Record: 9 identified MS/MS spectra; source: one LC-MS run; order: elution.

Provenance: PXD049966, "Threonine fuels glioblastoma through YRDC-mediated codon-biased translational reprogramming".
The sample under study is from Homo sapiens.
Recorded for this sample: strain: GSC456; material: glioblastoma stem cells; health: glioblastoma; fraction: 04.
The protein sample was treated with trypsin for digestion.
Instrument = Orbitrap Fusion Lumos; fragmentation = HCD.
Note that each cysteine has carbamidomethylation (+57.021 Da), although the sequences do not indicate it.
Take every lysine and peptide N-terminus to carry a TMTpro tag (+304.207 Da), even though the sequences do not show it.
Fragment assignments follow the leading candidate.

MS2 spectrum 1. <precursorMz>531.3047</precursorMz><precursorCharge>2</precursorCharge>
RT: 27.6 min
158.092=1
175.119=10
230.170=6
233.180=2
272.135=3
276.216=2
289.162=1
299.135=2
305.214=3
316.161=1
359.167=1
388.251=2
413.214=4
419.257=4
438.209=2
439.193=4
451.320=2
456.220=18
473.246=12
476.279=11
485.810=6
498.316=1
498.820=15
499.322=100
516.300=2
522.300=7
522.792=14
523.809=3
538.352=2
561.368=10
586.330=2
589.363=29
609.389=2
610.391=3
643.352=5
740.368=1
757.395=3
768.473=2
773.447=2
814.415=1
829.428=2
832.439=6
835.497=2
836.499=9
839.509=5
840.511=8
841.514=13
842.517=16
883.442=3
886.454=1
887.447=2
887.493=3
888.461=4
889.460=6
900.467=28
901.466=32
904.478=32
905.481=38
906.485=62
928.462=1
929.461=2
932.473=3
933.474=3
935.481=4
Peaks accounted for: y1 = 175.119, y2 = 289.162, y4 = 473.246, y5 = 586.330, y6 = 643.352, b1 = 419.257, b2 = 476.279, b3 = 589.363, b5 = 773.447, b6 = 887.493, y1-NH3 = 158.092, y2-NH3 = 272.135, y3-NH3 = 359.167, y4-NH3 = 456.220, a3 = 561.368, precursor-H2O 2+ = 522.300, precursor-NH3 2+ = 522.792, int(PSN) = 299.135, tag ion = 305.214
Top candidate: NGIPSNR, probability 99%
Precursor mass error: -0.1 ppm | Share of listed intensity explained: 24% | Bond coverage: 5 of 6 | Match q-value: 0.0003

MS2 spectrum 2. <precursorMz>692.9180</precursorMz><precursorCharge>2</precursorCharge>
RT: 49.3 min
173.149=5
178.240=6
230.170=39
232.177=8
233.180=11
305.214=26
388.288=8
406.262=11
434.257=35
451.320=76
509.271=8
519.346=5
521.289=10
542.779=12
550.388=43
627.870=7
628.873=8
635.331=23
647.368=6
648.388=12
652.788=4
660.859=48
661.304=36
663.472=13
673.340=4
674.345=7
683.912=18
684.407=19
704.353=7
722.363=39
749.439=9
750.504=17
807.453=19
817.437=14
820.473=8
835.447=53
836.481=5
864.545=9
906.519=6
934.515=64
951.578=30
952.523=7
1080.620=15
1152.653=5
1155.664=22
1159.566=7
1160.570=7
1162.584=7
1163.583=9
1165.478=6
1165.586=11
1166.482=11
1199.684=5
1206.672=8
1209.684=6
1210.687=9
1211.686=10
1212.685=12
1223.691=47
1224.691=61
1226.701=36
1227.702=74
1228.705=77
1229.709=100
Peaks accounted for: y1 = 451.320, y2 = 550.388, y3 = 663.472, y4 = 750.504, y5 = 864.545, y6 = 951.578, b1 = 434.257, b2 = 521.289, b3 = 635.331, b4 = 722.363, b5 = 835.447, b6 = 934.515, b4-H2O = 704.353, b5-H2O = 817.437, a1 = 406.262, a5 = 807.453, a6 = 906.519, precursor-H2O 2+ = 683.912, precursor-NH3 2+ = 684.407, tag ion = 305.214
Top candidate: ESNSIVK, probability 99%
Precursor mass error: -0.3 ppm | Share of listed intensity explained: 40% | Bond coverage: 6 of 6 | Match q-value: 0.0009

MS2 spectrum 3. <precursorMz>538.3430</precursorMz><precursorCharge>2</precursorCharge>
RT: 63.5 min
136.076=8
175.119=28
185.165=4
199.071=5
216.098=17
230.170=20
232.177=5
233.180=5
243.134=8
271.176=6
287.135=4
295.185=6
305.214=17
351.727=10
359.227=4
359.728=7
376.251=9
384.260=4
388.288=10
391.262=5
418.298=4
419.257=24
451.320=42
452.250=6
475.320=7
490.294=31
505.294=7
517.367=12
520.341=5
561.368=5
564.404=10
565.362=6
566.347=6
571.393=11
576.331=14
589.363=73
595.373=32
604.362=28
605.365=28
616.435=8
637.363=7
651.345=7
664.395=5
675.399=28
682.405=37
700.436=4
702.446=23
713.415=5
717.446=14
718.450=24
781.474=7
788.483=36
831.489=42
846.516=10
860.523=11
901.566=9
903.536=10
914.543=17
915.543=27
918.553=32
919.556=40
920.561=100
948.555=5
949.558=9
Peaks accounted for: y1 = 175.119, y5 = 571.393, y6 = 700.436, b1 = 376.251, b2 = 505.294, b3 = 576.331, b4 = 675.399, b5 = 788.483, b6 = 901.566, y2-NH3 = 271.176, y3-NH3 = 384.260, tag ion = 305.214
Top candidate: AEAVLLR, probability 90%
Precursor mass error: -0.7 ppm | Share of listed intensity explained: 17% | Bond coverage: 6 of 6 | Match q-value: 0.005

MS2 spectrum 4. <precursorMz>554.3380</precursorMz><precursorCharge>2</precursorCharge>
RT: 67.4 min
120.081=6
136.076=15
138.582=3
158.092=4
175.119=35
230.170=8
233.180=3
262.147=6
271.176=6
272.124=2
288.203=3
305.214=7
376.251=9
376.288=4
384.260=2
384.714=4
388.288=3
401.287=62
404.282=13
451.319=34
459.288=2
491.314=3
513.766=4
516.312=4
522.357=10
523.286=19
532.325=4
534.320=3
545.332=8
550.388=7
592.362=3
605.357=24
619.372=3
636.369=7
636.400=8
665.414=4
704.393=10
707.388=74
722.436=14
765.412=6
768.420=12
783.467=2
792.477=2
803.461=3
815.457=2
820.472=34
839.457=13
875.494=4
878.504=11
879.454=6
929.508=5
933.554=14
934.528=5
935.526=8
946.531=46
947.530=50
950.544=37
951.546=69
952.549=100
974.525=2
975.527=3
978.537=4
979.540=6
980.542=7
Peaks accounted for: y1 = 175.119, y2 = 288.203, y3 = 401.287, y4 = 516.312, y6 = 704.393, b1 = 404.282, b2 = 491.314, b3 = 592.362, b4 = 707.388, b5 = 820.472, b6 = 933.554, y1-NH3 = 158.092, y2-NH3 = 271.176, y3-NH3 = 384.260, a1 = 376.288, a5 = 792.477, precursor-H2O 2+ = 545.332, tag ion = 305.214
Top candidate: VSTDLLR, probability 99%
Precursor mass error: -0.5 ppm | Share of listed intensity explained: 32% | Bond coverage: 6 of 6 | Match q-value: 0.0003

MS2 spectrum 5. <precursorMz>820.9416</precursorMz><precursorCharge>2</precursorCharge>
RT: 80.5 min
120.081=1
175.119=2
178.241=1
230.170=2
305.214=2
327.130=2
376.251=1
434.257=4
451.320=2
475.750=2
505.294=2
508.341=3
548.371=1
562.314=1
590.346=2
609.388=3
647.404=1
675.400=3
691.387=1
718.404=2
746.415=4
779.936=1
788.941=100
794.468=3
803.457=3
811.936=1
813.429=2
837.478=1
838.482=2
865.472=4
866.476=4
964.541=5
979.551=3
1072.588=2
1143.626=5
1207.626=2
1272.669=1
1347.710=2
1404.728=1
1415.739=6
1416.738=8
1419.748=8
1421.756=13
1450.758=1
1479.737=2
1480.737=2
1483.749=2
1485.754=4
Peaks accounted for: y1 = 175.119, y6 = 691.387, y11 = 1207.626, b1 = 434.257, b2 = 505.294, b3 = 562.314, b4 = 675.400, b5 = 803.457, y10-CH4SO = 1072.588, y11-CH4SO = 1143.626, a4 = 647.404, precursor-CH4SO 2+ = 788.941, precursor-H2O 2+ = 811.936, immonium F = 120.081, tag ion = 305.214
Top candidate: EAGLQM[Oxidation]FGQLAR, probability 90%
Precursor mass error: +0.6 ppm | Share of listed intensity explained: 56% | Bond coverage: 7 of 11 | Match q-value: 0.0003

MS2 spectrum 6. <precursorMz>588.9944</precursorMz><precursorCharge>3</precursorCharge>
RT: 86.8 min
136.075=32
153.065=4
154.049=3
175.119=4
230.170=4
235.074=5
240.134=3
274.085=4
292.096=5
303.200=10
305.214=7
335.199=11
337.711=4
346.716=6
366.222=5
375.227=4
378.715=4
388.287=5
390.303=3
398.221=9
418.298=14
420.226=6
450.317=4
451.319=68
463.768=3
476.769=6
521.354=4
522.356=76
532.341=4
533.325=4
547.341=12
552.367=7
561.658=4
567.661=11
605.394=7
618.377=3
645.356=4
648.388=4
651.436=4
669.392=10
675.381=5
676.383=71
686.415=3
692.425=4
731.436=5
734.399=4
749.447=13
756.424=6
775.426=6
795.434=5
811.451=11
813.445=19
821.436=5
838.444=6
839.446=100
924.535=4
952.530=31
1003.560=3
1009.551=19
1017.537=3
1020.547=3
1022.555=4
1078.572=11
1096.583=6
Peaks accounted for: y1 = 451.319, y2 = 522.356, y3 = 669.392, y3 2+ = 335.199, y4 = 756.424, y4 2+ = 378.715, y5 = 813.445, y6 2+ = 463.768, b1 = 418.298, b2 = 547.341, b3 = 676.383, b4 = 839.446, b5 = 952.530, b6 = 1009.551, b7 = 1096.583, y3-CH4SO = 605.394, y3-CH4SO 2+ = 303.200, y4-CH4SO = 692.425, y4-CH4SO 2+ = 346.716, y5-CH4SO = 749.447, y5-H2O = 795.434, y5-H2O 2+ = 398.221, b4-H2O = 821.436, b7-H2O = 1078.572, a1 = 390.303, a3 = 648.388, a4 = 811.451, a5 = 924.535, precursor-CH4SO 3+ = 567.661, int(SM[Oxidation]) = 235.074, int(GSM[Oxidation]-H2O) = 274.085, int(GSM[Oxidation]) = 292.096, immonium Y = 136.075, tag ion = 305.214
Top candidate: LEEYLGSM[Oxidation]AK, probability 99%
Precursor mass error: -0.6 ppm | Share of listed intensity explained: 83% | Bond coverage: 9 of 9 | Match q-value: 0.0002

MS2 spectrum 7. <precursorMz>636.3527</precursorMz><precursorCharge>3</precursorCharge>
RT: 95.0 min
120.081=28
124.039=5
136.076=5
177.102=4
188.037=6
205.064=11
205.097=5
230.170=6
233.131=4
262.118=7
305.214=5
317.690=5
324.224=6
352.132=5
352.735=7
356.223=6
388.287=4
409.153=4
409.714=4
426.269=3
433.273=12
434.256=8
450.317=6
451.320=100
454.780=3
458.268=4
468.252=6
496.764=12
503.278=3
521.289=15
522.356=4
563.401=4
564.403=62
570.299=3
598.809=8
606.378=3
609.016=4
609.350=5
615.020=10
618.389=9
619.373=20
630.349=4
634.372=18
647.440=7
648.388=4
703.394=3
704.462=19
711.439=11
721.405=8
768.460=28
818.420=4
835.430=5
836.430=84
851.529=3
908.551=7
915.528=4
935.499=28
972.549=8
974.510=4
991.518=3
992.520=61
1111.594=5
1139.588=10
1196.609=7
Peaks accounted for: y1 = 451.320, y2 = 564.403, y3 = 711.439, y3 2+ = 356.223, y4 = 768.460, y5 = 915.528, y5 2+ = 458.268, y6 = 972.549, b1 = 434.256, b2 = 521.289, b3 = 634.372, b4 = 721.405, b5 = 836.430, b6 = 935.499, b7 = 992.520, b8 = 1139.588, b9 = 1196.609, y3-CH4SO = 647.440, y3-CH4SO 2+ = 324.224, y4-CH4SO = 704.462, y5-CH4SO = 851.529, y5-CH4SO 2+ = 426.269, y6-CH4SO = 908.551, b2-H2O = 503.278, b4-H2O = 703.394, b5-H2O = 818.420, b7-H2O = 974.510, a3 = 606.378, a8 = 1111.594, precursor-CH4SO 3+ = 615.020, precursor-H2O 3+ = 630.349, int(GF-CO) = 177.102, int(GM[Oxidation]) = 205.064, int(GF) = 205.097, int(GFG) = 262.118, int(FGM[Oxidation]) = 352.132, int(GFGM[Oxidation]) = 409.153, immonium F = 120.081, tag ion = 305.214
Top candidate: ESISDVGFGM[Oxidation]LK, probability 99%
Precursor mass error: -0.2 ppm | Share of listed intensity explained: 80% | Bond coverage: 11 of 11 | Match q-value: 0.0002

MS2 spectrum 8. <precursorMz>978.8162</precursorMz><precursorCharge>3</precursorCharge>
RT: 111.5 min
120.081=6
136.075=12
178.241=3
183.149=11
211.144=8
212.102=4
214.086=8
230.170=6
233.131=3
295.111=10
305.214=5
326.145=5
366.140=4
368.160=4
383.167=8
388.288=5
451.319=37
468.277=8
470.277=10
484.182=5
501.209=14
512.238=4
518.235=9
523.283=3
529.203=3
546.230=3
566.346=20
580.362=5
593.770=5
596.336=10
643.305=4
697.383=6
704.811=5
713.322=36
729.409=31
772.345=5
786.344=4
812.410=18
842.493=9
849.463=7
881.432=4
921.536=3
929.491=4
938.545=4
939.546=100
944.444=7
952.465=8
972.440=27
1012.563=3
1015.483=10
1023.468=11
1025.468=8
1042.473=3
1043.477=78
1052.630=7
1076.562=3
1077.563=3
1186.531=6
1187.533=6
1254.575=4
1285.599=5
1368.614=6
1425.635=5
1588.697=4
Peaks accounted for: y1 = 451.319, y2 = 566.346, y3 = 729.409, y4 = 842.493, y5 = 939.546, y5 2+ = 470.277, y6 = 1052.630, b1 = 468.277, b2 = 596.336, b3 = 697.383, b4 = 812.410, b5 = 972.440, b6 = 1043.477, b8 = 1254.575, b9 = 1368.614, b10 = 1425.635, b11 = 1588.697, y5-H2O = 921.536, b6-H2O = 1025.468, a5 = 944.444, a6 = 1015.483, int(IP-CO) = 183.149, int(IP) = 211.144, int(PN) = 212.102, int(FM[Oxidation]) = 295.111, int(PNN) = 326.145, int(GYF) = 368.160, int(PNNG) = 383.167, int(PNNGY) = 546.230, immonium F = 120.081, immonium Y = 136.075, tag ion = 305.214
Top candidate: YQTDCAPNNGYFM[Oxidation]IPLYDK, probability 99%
Precursor mass error: +1.5 ppm | Share of listed intensity explained: 71% | Bond coverage: 16 of 18 | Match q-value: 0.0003

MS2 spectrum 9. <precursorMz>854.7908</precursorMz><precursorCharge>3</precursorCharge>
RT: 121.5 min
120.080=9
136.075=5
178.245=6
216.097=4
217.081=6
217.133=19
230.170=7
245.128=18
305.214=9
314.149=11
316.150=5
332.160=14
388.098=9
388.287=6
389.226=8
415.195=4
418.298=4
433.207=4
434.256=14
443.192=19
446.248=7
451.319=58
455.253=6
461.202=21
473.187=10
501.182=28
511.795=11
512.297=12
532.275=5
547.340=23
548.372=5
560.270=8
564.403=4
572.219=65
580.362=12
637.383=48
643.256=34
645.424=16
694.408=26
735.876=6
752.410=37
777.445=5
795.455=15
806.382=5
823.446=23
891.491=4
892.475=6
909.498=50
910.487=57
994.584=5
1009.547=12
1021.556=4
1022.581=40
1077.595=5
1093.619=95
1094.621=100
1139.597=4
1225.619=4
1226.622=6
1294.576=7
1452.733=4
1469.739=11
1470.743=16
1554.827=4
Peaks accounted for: y1 = 451.319, y2 = 580.362, y3 = 637.383, y4 = 752.410, y5 = 823.446, y7 = 1009.547, y9 = 1225.619, y11 = 1469.739, b1 = 434.256, b2 = 547.340, b3 = 694.408, b4 = 795.455, b5 = 909.498, b6 = 1022.581, b7 = 1093.619, b4-H2O = 777.445, b5-H2O = 891.491, b5-NH3 = 892.475, a6 = 994.584, int(TN) = 216.097, int(SE) = 217.081, int(PF-CO) = 217.133, int(PF) = 245.128, int(PFS-H2O) = 314.149, int(SEV) = 316.150, int(PFS) = 332.160, int(PFSE) = 461.202, int(PFSEV) = 560.270, immonium F = 120.080, tag ion = 305.214, b7 M+1 = 1094.621, y9 M+1 = 1226.622, y11 M+1 = 1470.743
Top candidate: EIFTNLAPFSEVSADGEK, probability 99%
Precursor mass error: -0.2 ppm | Share of listed intensity explained: 66% | Bond coverage: 14 of 17 | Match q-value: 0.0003